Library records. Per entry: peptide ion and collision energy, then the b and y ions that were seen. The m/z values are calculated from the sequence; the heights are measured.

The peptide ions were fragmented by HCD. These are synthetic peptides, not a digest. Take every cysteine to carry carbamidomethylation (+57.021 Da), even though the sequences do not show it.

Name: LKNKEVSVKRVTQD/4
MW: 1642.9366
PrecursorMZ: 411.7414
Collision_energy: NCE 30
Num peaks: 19
134.045 100 y1
242.186 22 b2
307.187 30 b5²⁺
356.229 17 b3
356.721 15 b6²⁺
394.915 18 b10³⁺
400.237 10 b7²⁺
423.246 8 y7²⁺
449.771 15 b8²⁺
461.621 32 b12³⁺
466.762 27 y8²⁺
468.260 17 y12³⁺
510.958 55 y13³⁺
516.296 28 y9²⁺
580.817 8 y10²⁺
613.367 23 b5
618.321 12 y5
746.416 13 y6
799.467 13 b7

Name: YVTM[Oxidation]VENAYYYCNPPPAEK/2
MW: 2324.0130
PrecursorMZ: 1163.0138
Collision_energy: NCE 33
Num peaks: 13
263.139 4 b2
364.187 6 b3
444.245 15 y4
511.222 11 b4
541.298 42 y5
638.351 100 y6
752.394 6 y7
912.424 5 y8
924.413 6 b8
1075.488 16 y9
1087.476 5 b9
1238.551 17 y10
1401.614 21 y11

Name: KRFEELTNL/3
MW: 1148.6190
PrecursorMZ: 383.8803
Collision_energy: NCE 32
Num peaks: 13
132.102 42 y1
246.145 1 y2
281.161 10 b4²⁺
285.203 8 b2
345.682 42 b5²⁺
402.224 38 b6²⁺
432.272 3 b3
452.748 5 b7²⁺
509.769 9 b8²⁺
561.314 27 b4
690.357 100 b5
803.441 27 b6
904.489 5 b7

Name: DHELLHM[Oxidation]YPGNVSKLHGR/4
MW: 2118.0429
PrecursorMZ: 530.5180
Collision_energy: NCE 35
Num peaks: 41
175.119 22 y1
185.103 14 y3²⁺
232.140 22 y2
233.142 2 y6³⁺
241.645 12 y4²⁺
253.093 67 b2
305.693 10 y5²⁺
349.209 15 y6²⁺
355.537 10 y10³⁺
369.199 59 y3
373.185 53 b6²⁺
382.136 25 b3
398.743 5 y7²⁺
446.703 35 b7²⁺
455.764 5 y8²⁺
482.283 58 y4
484.275 17 y9²⁺
495.220 27 b4
504.589 7 y13³⁺
528.234 11 b8²⁺
532.802 100 y10²⁺
542.284 3 y14³⁺
579.979 3 y15³⁺
605.271 6 b10²⁺
608.304 24 b5
610.378 21 y5
614.333 20 y11²⁺
622.993 7 y16³⁺
662.293 15 b11²⁺
687.851 6 y12²⁺
697.410 32 y6
711.827 3 b12²⁺
745.363 6 b6
755.343 1 b13²⁺
756.380 2 y13²⁺
796.479 4 y7
892.398 2 b7
910.522 2 y8
967.543 4 y9
1055.462 3 b8
1064.596 5 y10

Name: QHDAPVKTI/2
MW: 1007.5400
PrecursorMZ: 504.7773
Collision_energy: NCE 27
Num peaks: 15
132.102 10 y1
233.150 100 y2
266.125 20 b2
361.245 35 y3
381.152 9 b3
388.706 4 b7²⁺
439.230 27 b8²⁺
440.748 19 y8²⁺
452.189 16 b4
549.242 4 b5
557.366 47 y5
628.403 18 y6
648.310 37 b6
743.430 35 y7
776.405 20 b7

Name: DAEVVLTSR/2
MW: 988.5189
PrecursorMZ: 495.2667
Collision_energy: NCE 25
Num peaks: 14
175.119 3 y1
187.071 37 b2
262.151 8 y2
316.114 66 b3
337.713 1 y6²⁺
363.199 26 y3
402.235 4 y7²⁺
415.182 33 b4
476.283 59 y4
514.251 12 b5
575.351 100 y5
627.335 2 b6
674.420 54 y6
803.462 23 y7